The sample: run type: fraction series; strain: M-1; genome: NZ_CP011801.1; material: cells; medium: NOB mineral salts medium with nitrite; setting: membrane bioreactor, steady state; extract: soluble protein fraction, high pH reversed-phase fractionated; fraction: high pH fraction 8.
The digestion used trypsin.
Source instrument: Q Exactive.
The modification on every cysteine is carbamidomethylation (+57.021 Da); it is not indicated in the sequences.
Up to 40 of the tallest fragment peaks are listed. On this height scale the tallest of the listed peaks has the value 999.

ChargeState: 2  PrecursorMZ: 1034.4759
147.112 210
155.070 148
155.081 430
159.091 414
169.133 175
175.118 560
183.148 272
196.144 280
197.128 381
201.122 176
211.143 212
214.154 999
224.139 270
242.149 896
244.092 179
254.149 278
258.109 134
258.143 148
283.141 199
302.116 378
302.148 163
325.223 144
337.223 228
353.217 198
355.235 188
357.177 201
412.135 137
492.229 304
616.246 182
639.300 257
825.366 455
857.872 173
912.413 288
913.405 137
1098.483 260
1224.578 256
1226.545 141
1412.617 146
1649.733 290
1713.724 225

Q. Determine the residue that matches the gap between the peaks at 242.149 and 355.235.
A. Gap of 113.086 observed, consistent with residue mass 113.084 for leucine or isoleucine (L/I).

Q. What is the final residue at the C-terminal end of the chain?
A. The residue is lysine (K).

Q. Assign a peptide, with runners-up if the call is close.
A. QILPGM(ox)WQWSWFSEEK
Est. probability: 90%

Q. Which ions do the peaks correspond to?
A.
mz,ion
147.112,y1
155.081,int(PG)
159.091,immonium W
183.148,int(LP-28)
211.143,int(LP)
214.154,a2
224.139,b2-18
242.149,b2
258.143,y2-18
302.116,int(PGM(ox))
337.223,b3-18
355.235,b3
492.229,y4
639.300,y5
825.366,y6
912.413,y7
1098.483,y8
1226.545,y9
1412.617,y10
1649.733,y13-64
1713.724,y13

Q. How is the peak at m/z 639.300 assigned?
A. At m/z 639.300: y5, corresponding to the last 5 residues (FSEEK), charge 1+.